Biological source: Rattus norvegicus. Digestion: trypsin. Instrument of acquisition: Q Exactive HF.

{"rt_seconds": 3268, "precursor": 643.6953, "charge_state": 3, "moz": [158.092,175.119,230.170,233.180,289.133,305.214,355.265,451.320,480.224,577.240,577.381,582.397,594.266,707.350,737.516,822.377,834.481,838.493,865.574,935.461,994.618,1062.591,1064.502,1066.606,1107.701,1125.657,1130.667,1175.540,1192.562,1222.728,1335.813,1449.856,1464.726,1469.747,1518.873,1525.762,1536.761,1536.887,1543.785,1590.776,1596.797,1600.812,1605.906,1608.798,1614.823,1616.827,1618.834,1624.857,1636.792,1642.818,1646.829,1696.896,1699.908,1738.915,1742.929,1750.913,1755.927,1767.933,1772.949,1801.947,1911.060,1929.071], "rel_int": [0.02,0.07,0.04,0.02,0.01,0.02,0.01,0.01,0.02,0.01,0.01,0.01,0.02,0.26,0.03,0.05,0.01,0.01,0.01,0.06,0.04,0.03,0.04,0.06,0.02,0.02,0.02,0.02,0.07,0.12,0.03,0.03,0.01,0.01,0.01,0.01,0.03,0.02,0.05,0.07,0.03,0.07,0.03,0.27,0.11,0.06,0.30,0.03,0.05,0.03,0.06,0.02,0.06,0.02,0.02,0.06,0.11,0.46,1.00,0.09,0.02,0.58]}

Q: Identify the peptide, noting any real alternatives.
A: (+304.21)-K(+304.21)QELDLNSSMR
Assignment confidence: secure
Also possible: -

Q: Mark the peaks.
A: 158.092 y1-NH3+, 175.119 y1+, 289.133 y2-NH3+, 305.214 intact tag, 480.224 y4+, 577.240 y5-NH3+, 594.266 y5+, 707.350 y6+, 737.516 b1+, 822.377 y7+, 865.574 b2+, 935.461 y8+, 994.618 b3+, 1064.502 y9+, 1107.701 b4+, 1175.540 y10-NH3+, 1192.562 y10+, 1222.728 b5+, 1335.813 b6+, 1449.856 b7+, 1518.873 b8-H2O+, 1536.887 b8+, 1605.906 b9-H2O+, 1929.071 p+